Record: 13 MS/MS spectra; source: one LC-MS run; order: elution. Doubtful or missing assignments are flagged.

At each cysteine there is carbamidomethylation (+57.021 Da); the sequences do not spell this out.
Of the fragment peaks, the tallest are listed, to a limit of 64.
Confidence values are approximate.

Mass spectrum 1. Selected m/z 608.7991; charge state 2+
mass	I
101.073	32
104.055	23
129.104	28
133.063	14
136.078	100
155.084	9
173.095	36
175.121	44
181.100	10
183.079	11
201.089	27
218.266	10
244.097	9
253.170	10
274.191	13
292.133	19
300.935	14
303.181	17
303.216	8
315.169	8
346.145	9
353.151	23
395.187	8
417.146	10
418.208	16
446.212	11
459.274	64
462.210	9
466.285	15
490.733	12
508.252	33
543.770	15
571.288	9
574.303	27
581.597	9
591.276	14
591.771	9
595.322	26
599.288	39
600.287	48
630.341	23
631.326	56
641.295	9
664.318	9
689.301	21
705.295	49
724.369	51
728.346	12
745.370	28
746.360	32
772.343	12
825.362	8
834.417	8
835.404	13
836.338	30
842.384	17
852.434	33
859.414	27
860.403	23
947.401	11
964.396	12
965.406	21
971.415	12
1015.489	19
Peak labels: 101.073 -> imm(Q); 129.104 -> y1-H2O; 136.078 -> imm(Y); 173.095 -> a2; 183.079 -> b2-H2O; 201.089 -> b2; 303.216 -> y2; 346.145 -> b3-H2O; 418.208 -> y6-NH3++; 466.285 -> y3; 508.252 -> y7++; 543.770 -> y8++; 595.322 -> y4; 599.288 -> prec-H2O++; 724.369 -> y5; 834.417 -> y6-H2O; 835.404 -> y6-NH3; 852.434 -> y6; 1015.489 -> y7
Likeliest peptide: EAYQEEYRK via the M+1 peak
Assignment confidence: confident, 99%
Also possible: none in contention
Explained intensity: 38%
Taxon: Carnobacterium maltaromaticum
Neutral mass: 1215.584 Da (M+1 peak)
Order not shown by the fragments: R8-K9

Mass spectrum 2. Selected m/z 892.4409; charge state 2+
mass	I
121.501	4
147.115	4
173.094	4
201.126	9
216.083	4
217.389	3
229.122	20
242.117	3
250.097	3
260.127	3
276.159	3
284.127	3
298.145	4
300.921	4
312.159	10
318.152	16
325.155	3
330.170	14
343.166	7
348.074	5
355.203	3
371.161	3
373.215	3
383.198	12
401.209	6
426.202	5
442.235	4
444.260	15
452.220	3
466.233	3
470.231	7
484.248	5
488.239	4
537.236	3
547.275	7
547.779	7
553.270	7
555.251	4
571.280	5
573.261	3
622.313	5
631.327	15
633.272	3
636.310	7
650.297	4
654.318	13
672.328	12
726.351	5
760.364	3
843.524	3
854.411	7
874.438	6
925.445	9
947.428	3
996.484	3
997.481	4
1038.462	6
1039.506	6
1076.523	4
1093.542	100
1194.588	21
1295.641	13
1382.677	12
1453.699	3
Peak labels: none
Likeliest peptide: unassigned
Neutral mass: 1782.867 Da

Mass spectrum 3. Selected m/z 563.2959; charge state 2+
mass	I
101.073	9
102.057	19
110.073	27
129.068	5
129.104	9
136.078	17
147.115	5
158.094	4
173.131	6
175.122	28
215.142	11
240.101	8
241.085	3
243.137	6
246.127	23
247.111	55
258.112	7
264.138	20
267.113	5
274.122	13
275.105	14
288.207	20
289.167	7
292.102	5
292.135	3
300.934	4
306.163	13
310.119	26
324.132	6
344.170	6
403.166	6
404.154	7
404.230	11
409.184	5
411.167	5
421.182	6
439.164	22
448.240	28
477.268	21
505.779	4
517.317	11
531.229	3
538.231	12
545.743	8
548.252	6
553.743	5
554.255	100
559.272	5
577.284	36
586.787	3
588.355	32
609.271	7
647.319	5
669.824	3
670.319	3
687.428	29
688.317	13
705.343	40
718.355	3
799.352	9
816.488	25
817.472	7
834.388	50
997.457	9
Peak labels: 102.057 -> imm(E); 110.073 -> imm(H); 158.094 -> y1-NH3; 175.122 -> y1; 310.119 -> b3; 324.132 -> int(GHE); 404.230 -> y4; 411.167 -> a4; 439.164 -> b4; 477.268 -> y9++; 505.779 -> y10++; 517.317 -> y5; 538.231 -> b5; 588.355 -> y6; 609.271 -> b6; 687.428 -> y7
Likeliest peptide: N[+0.9840]GHEVAIATGR
Assignment confidence: confident, 99%
Also possible: none in contention
Explained intensity: 28%
Taxon: Carnobacterium maltaromaticum
Neutral mass: 1124.577 Da
Order not shown by the fragments: A8-G10

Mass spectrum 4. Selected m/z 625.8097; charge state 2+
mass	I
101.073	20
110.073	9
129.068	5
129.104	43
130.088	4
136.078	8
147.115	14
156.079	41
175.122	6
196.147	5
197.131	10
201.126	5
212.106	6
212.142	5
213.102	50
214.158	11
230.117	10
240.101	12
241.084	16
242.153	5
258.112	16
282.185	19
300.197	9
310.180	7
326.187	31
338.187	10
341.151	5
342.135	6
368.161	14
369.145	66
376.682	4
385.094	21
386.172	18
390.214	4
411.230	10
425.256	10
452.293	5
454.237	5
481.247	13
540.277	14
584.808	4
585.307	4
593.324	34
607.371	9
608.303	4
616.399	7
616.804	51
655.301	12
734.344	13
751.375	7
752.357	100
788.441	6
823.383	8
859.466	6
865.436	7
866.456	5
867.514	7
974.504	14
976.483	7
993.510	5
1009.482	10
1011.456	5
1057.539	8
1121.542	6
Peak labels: 101.073 -> a1; 129.104 -> y1-H2O; 130.088 -> y1-NH3; 136.078 -> imm(Y); 147.115 -> y1; 214.158 -> int(QI-CO); 230.117 -> a2; 240.101 -> b2-H2O; 241.084 -> b2-NH3; 242.153 -> int(QI); 258.112 -> b2; 310.180 -> y2; 342.135 -> int(PN[+0.9840]E); 368.161 -> b3-H2O; 369.145 -> b3-NH3; 376.682 -> y6++; 386.172 -> b3; 411.230 -> y3; 454.237 -> int(QIPN[+0.9840]); 481.247 -> b4-H2O; 540.277 -> y4; 616.804 -> prec-H2O++; 655.301 -> y5; 734.344 -> y6-H2O; 752.357 -> y6; 865.436 -> y7; 976.483 -> y8-NH3; 993.510 -> y8
Likeliest peptide: QEQIPN[+0.9840]ETYK
Assignment confidence: confident, 99%
Also possible: none in contention
Explained intensity: 56%
Taxon: Carnobacterium maltaromaticum
Neutral mass: 1249.605 Da
Order not shown by the fragments: Q1-E2

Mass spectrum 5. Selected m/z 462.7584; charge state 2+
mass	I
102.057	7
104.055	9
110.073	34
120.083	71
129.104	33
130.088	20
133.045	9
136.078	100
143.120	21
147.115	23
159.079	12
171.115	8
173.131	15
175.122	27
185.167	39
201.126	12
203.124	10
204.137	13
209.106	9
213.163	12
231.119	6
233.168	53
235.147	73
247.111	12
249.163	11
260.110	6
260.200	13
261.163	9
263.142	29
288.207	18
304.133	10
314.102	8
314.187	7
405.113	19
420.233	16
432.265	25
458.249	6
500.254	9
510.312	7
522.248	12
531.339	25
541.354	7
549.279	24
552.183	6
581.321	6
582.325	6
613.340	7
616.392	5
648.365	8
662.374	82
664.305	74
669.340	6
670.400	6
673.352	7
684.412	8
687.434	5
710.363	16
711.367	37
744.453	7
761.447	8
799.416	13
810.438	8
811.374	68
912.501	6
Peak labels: none
Likeliest peptide: unassigned
Neutral mass: 923.502 Da

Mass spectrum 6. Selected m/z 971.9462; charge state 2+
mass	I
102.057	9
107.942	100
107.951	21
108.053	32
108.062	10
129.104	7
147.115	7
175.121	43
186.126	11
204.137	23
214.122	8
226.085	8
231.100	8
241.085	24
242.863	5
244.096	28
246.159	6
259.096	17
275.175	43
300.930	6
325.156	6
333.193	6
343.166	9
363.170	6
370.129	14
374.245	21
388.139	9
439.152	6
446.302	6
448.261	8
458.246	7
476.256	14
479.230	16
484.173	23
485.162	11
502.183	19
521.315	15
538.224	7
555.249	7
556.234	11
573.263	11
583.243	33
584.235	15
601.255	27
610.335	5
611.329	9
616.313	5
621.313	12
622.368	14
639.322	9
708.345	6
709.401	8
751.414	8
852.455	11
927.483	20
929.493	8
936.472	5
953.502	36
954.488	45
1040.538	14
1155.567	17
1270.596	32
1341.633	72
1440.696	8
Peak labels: 102.057 -> a1; 129.104 -> y1-H2O; 147.115 -> y1; 186.126 -> y2-H2O; 204.137 -> y2; 214.122 -> int(NV); 226.085 -> int(EN-H2O); 231.100 -> a2; 241.085 -> b2-H2O; 244.096 -> int(EN); 259.096 -> b2; 275.175 -> y3; 325.156 -> int(ENV-H2O); 343.166 -> int(ENV); 370.129 -> b3-H2O; 374.245 -> y4; 388.139 -> b3; 484.173 -> b4-H2O; 485.162 -> b4-NH3; 502.183 -> b4; 521.315 -> y5; 583.243 -> b5-H2O; 601.255 -> b5; 622.368 -> y6; 751.414 -> y7; 852.455 -> y8; 936.472 -> y9-NH3; 953.502 -> y9; 1040.538 -> y10; 1155.567 -> y11; 1270.596 -> y12; 1341.633 -> y13; 1440.696 -> y14
Likeliest peptide: EEENVADDSTTETFVAGK via the M+1 peak
Assignment confidence: confident, 99%
Also possible: none in contention
Explained intensity: 56%
Taxon: Carnobacterium maltaromaticum
Neutral mass: 1941.878 Da (M+1 peak)
Order not shown by the fragments: none

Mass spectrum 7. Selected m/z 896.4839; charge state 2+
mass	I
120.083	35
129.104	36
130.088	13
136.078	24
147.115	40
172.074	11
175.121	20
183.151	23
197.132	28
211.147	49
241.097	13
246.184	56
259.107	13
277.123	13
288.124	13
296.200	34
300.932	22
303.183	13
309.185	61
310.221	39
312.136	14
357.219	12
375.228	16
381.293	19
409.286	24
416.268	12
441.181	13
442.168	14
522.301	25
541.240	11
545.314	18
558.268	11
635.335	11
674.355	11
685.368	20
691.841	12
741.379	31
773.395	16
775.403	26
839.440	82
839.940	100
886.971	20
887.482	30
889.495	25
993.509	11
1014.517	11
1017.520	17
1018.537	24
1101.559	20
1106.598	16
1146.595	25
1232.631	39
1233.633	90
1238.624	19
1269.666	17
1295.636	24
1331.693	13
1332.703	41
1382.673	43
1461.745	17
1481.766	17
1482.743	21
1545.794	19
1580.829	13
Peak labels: 120.083 -> imm(F); 129.104 -> y1-H2O; 130.088 -> y1-NH3; 136.078 -> imm(Y); 147.115 -> y1; 183.151 -> a2; 197.132 -> int(PV); 211.147 -> b2; 246.184 -> y2; 277.123 -> int(FE); 296.200 -> int(PVV); 310.221 -> b3; 357.219 -> y3-H2O; 375.228 -> y3; 381.293 -> a4; 409.286 -> b4; 441.181 -> int(HSES); 522.301 -> y4; 635.335 -> b12++; 685.368 -> y5; 691.841 -> y12++; 741.379 -> y13++; 773.395 -> b14++; 839.440 -> y15++; 839.940 -> y15++ isotope; 886.971 -> prec-H2O++; 993.509 -> b10; 1014.517 -> y8; 1101.559 -> y9; 1106.598 -> b11; 1238.624 -> y10; 1269.666 -> b12; 1295.636 -> y11; 1382.673 -> y12; 1545.794 -> b14; 1580.829 -> y14
Likeliest peptide: IPVVSGHSESIYFEVK via the M+1 peak
Assignment confidence: confident, 99%
Also possible: none in contention
Explained intensity: 60%
Taxon: Carnobacterium maltaromaticum
Neutral mass: 1790.953 Da (M+1 peak)
Order not shown by the fragments: E9-S10

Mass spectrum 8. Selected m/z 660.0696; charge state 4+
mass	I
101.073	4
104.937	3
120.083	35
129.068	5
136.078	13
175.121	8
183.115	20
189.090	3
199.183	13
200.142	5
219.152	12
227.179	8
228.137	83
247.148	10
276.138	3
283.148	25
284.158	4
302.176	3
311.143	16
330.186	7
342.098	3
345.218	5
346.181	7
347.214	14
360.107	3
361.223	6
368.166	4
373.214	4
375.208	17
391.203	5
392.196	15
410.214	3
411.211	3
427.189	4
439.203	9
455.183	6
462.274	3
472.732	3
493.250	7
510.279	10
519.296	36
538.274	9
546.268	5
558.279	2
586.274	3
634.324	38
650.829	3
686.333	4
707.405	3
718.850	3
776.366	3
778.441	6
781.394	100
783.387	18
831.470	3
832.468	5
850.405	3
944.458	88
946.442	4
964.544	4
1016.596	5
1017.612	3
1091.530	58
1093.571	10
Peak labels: 120.083 -> imm(F); 175.121 -> y1; 342.098 -> b3-H2O; 360.107 -> b3; 392.196 -> y7++; 455.183 -> b4-H2O; 586.274 -> b5; 686.333 -> y6; 783.387 -> y7
Likeliest peptide: EDDLLLITADHGNDPSFPGTDHTR via the M+1 peak
Assignment confidence: possible, 55%
Also possible: EDDLLLITADHGN[+0.9840]DPSFPGTDHTR [unlikely, 5%]
Neutral mass: 2636.249 Da (M+1 peak)

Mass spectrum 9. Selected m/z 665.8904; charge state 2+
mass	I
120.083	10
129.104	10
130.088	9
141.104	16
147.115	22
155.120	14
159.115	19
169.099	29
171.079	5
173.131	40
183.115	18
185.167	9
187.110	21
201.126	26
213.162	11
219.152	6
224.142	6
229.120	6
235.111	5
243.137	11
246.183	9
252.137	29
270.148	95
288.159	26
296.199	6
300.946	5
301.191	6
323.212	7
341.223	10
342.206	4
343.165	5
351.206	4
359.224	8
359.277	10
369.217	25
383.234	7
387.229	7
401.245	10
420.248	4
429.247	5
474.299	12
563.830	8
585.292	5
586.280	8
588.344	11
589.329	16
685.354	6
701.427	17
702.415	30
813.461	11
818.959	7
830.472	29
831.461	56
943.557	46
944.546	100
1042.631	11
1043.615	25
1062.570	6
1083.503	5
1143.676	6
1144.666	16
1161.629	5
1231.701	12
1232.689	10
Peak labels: 129.104 -> y1-H2O; 130.088 -> y1-NH3; 147.115 -> y1; 159.115 -> a2; 169.099 -> b2-H2O; 173.131 -> int(TV-CO); 183.115 -> int(TV-H2O); 185.167 -> int(VL-CO); 187.110 -> b2; 201.126 -> int(TV); 213.162 -> int(VL); 229.120 -> int(LN[+0.9840]); 243.137 -> int(LE); 246.183 -> y2; 270.148 -> b3-H2O; 288.159 -> b3; 342.206 -> int(VLE); 369.217 -> b4-H2O; 387.229 -> b4; 401.245 -> int(STVL); 474.299 -> y4; 563.830 -> y10-H2O++; 589.329 -> y5; 702.415 -> y6; 831.461 -> y7; 944.546 -> y8; 1043.615 -> y9; 1144.666 -> y10; 1231.701 -> y11
Likeliest peptide: VSTVLELN[+0.9840]DLVK
Assignment confidence: confident, 98%
Also possible: none in contention
Explained intensity: 66%
Taxon: Carnobacterium maltaromaticum
Neutral mass: 1329.766 Da
Order not shown by the fragments: D9-L10

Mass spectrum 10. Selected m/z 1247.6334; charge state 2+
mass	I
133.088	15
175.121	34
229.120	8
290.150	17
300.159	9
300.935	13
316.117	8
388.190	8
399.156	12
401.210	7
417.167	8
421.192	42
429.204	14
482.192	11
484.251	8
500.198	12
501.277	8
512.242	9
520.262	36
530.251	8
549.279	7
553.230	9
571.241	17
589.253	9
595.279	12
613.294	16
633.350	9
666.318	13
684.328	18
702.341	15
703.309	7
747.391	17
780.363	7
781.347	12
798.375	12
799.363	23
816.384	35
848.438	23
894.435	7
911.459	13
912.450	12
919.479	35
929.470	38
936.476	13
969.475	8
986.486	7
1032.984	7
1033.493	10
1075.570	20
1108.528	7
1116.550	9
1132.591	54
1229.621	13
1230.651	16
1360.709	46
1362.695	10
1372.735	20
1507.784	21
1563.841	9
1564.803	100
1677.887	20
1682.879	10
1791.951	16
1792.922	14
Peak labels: 175.121 -> y1; 229.120 -> b2; 290.150 -> y2; 300.159 -> b3; 316.117 -> int(DAE); 388.190 -> int(TTAN); 401.210 -> a4; 417.167 -> int(DAET); 421.192 -> y3; 429.204 -> b4; 512.242 -> b5-H2O; 520.262 -> y4; 530.251 -> b5; 613.294 -> b6-H2O; 633.350 -> y5; 684.328 -> b7-H2O; 702.341 -> b7; 747.391 -> y6; 798.375 -> b8-H2O; 799.363 -> b8-NH3; 816.384 -> b8; 848.438 -> y7; 911.459 -> b9-H2O; 912.450 -> b9-NH3; 919.479 -> y8; 929.470 -> b9; 986.486 -> b10; 1075.570 -> y10; 1132.591 -> y11; 1229.621 -> b12-NH3; 1360.709 -> y13; 1507.784 -> y14; 1564.803 -> y15; 1677.887 -> y16
Likeliest peptide: IDAETTANIGFIN[+0.9840]GGVATNIVMDR via the M+1 peak
Assignment confidence: probable, 90%
Also possible: none in contention
Explained intensity: 70%
Taxon: Carnobacterium maltaromaticum
Neutral mass: 2493.252 Da (M+1 peak)
Order not shown by the fragments: I1-D2, T6-A7, I12-N13, G15-V16

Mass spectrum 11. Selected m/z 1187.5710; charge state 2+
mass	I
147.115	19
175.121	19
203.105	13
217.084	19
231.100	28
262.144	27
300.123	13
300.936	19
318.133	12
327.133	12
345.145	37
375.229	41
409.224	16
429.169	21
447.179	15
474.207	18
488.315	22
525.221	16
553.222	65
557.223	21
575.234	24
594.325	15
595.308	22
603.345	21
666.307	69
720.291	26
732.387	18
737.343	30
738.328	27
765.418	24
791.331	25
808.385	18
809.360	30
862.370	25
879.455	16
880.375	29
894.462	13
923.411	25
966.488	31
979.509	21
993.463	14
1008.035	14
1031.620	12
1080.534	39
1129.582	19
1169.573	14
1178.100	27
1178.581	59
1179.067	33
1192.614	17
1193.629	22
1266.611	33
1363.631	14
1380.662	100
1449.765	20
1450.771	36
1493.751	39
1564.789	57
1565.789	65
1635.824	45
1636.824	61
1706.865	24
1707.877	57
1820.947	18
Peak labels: 147.115 -> y1; 203.105 -> a2; 217.084 -> int(ES); 231.100 -> b2; 262.144 -> y2; 300.123 -> b3-H2O; 318.133 -> b3; 327.133 -> int(SEQ-H2O); 345.145 -> int(SEQ); 375.229 -> y3; 429.169 -> b4-H2O; 447.179 -> b4; 488.315 -> y4; 557.223 -> b5-H2O; 575.234 -> b5; 603.345 -> y5; 720.291 -> b6-H2O; 732.387 -> y6; 791.331 -> b7-H2O; 862.370 -> b8-H2O; 879.455 -> y7; 880.375 -> b8; 966.488 -> y8; 993.463 -> b9; 1080.534 -> y9; 1266.611 -> y10; 1363.631 -> y11-NH3; 1380.662 -> y11; 1493.751 -> y12; 1564.789 -> y13; 1565.789 -> y13 isotope; 1635.824 -> y14; 1636.824 -> y14 isotope
Likeliest peptide: TESEQYAAINWNSFEDILDK via the M+1 peak
Assignment confidence: confident, 99%
Also possible: none in contention
Explained intensity: 55%
Taxon: Carnobacterium maltaromaticum
Neutral mass: 2373.127 Da (M+1 peak)
Order not shown by the fragments: T1-E2

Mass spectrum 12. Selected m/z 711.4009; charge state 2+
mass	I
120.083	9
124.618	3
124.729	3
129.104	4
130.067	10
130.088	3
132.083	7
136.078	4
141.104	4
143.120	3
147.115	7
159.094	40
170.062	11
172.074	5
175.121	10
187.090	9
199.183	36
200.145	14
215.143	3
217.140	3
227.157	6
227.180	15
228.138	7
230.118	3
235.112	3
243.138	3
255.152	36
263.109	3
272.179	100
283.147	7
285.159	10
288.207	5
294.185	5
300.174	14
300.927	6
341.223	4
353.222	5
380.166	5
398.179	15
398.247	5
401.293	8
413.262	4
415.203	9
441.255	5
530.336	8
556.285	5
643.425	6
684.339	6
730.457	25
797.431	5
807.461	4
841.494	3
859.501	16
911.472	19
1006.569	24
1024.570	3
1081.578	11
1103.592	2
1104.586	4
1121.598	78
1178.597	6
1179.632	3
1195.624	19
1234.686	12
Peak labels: 120.083 -> imm(F); 129.104 -> y1-H2O; 130.088 -> y1-NH3; 147.115 -> y1; 199.183 -> a2; 227.180 -> b2; 285.159 -> int(LNG); 294.185 -> y2; 341.223 -> b3; 398.247 -> b4; 441.255 -> y3; 556.285 -> y4; 684.339 -> y5; 797.431 -> y6; 911.472 -> y7; 1024.570 -> y8; 1081.578 -> y9; 1178.597 -> y10-NH3; 1195.624 -> y10
Likeliest peptide: ILNGLNLQDFFK
Assignment confidence: confident, 99%
Also possible: none in contention
Explained intensity: 24%
Taxon: Carnobacterium maltaromaticum
Neutral mass: 1420.787 Da
Peptide ends: one end was not made by the enzyme
Order not shown by the fragments: none

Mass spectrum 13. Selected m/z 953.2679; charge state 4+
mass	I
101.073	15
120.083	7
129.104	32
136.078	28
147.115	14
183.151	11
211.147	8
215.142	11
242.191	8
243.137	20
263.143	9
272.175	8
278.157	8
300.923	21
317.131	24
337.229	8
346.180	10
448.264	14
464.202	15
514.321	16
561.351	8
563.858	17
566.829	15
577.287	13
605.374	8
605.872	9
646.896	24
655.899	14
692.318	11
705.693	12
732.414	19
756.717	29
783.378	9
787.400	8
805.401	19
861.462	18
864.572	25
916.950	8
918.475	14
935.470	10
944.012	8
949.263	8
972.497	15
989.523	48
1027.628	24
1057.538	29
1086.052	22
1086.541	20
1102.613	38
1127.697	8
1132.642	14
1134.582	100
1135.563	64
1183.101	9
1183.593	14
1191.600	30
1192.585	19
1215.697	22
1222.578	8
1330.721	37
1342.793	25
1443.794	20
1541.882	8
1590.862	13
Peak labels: 120.083 -> imm(F); 129.104 -> y1-H2O; 136.078 -> imm(Y); 147.115 -> y1; 215.142 -> a2; 243.137 -> b2; 514.321 -> b9++; 563.858 -> b10++; 605.374 -> b11-H2O++; 605.872 -> b11-NH3++; 655.899 -> b12-H2O++; 756.717 -> y21+++; 864.572 -> b8; 916.950 -> y16++; 1027.628 -> b9; 1057.538 -> y19++; 1086.052 -> y20++; 1134.582 -> y21++; 1183.101 -> y22-NH3++; 1183.593 -> y22-NH3++ isotope; 1191.600 -> y22++
Likeliest peptide: LELKPLGIYVTTVNPGPIATNFFDIADKEGGYLDK via the M+1 peak
Assignment confidence: probable, 85%
Also possible: none in contention
Explained intensity: 40%
Taxon: Carnobacterium maltaromaticum
Neutral mass: 3809.042 Da (M+1 peak)
Order not shown by the fragments: L1-E2, L3-I8, T11-V13, P17-A19, T20-D34

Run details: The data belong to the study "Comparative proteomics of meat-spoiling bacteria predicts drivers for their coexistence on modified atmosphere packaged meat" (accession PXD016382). Sample conditions: material: bacterial cells; medium: meat simulation medium; time: exponential growth phase. Proteolysis: trypsin. Spectra from Q Exactive HF-X, fragmentation method HCD.